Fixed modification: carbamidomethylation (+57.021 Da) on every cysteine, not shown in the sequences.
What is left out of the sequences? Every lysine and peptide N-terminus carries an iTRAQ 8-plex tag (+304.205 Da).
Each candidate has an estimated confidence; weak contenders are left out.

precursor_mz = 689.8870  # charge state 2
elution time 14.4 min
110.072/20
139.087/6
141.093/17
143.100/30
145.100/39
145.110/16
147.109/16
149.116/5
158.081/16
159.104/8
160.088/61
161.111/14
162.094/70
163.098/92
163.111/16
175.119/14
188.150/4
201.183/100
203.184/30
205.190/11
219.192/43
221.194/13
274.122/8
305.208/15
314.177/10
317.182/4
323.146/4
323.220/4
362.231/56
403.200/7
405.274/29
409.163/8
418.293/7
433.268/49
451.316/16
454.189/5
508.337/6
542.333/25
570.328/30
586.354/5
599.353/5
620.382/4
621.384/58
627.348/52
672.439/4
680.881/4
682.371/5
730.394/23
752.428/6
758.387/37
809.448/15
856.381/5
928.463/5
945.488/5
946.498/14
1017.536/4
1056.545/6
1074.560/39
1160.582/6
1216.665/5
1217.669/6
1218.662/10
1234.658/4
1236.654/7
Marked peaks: 110.072 immonium H; 305.208 cleaved tag; 314.177 b4++; 362.231 b1; 405.274 a2; 433.268 b2; 451.316 y1; 508.337 y2; 542.333 a3; 570.328 b3; 599.353 a4; 621.384 y3; 627.348 b4; 680.881 p-H2O++; 730.394 a5; 752.428 y4; 758.387 b5; 809.448 y5; 928.463 b7; 946.498 y6; 1017.536 y7
Candidate: GAHGMP(ox)GK
Confidence in the match: firm, 99%
Mods: oxidation on P6
Elemental formula: C45[13C]14H99N17[15N]2O16S
Theoretical neutral mass: 1377.7648 Da
Precursor mass error: -3.9 ppm
Bonds covered: 7 of 7
Protein: Collagen alpha-2(V) chain (COL5A2, P05997)
Position in protein: 357-364

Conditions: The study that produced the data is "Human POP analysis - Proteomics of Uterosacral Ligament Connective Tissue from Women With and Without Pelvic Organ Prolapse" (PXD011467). This sample is of Homo sapiens origin. Conditions of this sample: material: uterosacral ligament connective tissue. The enzyme used for digestion was trypsin. The experiment used Q Exactive as its mass spectrometer.